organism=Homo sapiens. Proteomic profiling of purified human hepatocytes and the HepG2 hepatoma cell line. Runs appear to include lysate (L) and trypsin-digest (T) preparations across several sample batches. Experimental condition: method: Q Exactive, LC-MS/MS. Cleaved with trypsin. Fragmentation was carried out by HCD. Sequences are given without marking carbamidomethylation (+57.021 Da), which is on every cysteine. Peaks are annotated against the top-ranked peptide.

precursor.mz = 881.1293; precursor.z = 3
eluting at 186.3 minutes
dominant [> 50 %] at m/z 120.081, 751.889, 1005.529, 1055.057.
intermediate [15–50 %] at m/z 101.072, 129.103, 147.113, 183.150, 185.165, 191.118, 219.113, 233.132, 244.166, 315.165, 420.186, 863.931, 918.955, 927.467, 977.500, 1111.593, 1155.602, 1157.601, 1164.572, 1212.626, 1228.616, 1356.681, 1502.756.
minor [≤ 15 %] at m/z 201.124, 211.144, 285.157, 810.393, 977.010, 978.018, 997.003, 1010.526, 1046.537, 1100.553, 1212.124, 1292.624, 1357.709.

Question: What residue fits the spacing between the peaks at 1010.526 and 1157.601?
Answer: Spacing 147.075 -> phenylalanine (F), residue mass 147.068.

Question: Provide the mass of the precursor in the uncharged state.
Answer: 2640.366 Da, from (m/z − 1.00728) × 3.

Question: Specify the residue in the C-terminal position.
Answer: That is lysine (K).

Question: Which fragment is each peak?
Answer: 147.113 is y1+, 1010.526 is y8+, 1157.601 is y9+, 1228.616 is y10+, 1356.681 is y11+, 927.467 is y15++, 977.010 is y16++, 1005.529 is y17++, 1055.057 is y18++, 1111.593 is y19++, 1212.124 is y21++, 219.113 is b2+, 420.186 is b4+, 129.103 is y1-H2O+, 918.955 is y15-NH3++, 997.003 is y17-NH3++, 1046.537 is y18-NH3++, 191.118 is a2+, 201.124 is internal-SL, 285.157 is internal-GVQ, 315.165 is internal-NSL, 101.072 is Q immonium, 120.081 is F immonium, 1212.626 is y21++ 13C

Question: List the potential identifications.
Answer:
* FANSLVGVQQQLQAFNTYRTVEK - secure

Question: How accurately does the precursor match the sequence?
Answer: That is an error of 0.0 ppm, since the calculated m/z is 881.1293.

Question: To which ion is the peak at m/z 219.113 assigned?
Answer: The ion observed at m/z 219.113 is b2+. It represents the first 2 residues (FA), charge 1+.